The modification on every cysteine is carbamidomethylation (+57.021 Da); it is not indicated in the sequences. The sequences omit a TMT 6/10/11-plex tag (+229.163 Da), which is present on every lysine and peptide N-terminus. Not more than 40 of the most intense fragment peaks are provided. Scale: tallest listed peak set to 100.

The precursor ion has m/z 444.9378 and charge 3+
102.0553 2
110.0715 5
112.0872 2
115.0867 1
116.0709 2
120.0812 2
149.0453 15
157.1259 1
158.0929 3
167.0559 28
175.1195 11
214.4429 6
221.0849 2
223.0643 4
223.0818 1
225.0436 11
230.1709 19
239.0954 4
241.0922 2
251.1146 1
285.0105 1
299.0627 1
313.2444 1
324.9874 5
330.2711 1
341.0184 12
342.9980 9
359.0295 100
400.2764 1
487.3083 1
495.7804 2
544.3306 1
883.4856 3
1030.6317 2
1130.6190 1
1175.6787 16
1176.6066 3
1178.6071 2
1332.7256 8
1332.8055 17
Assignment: LSGGEKQR
Reliability: 90%
Modified residues: only the fixed ones
Explained intensity: 20%
Bonds covered: 5 of 7
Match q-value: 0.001
Order not shown by the fragments: S2-G3, E5-K6
Assignments: E immonium = 102.0553, R-NH3 immonium = 112.0872, y1-NH3 = 158.0929, y1 = 175.1195, intact tag = 230.1709, b3 = 487.3083, y7++ = 495.7804, b4 = 544.3306, b6 = 1030.6317, precursor = 1332.8055

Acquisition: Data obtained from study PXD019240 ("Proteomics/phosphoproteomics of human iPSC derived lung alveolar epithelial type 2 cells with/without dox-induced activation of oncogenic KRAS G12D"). Origin (species): Homo sapiens. Conditions of this sample: strain: iPSC line with NKX2-1 GFP and SFTPC tdTomato reporters; material: iPSC-derived alveolar epithelial type 2 cells; genotype: doxycycline-inducible KRAS G12D in AAVS1; extract: whole proteome; tmt mix: doxycycline vs vehicle. The proteins were cleaved with trypsin. Acquisition was done on Q Exactive HF-X. Where isotope peaks gave a fragment's charge, it was converted to its singly charged m/z.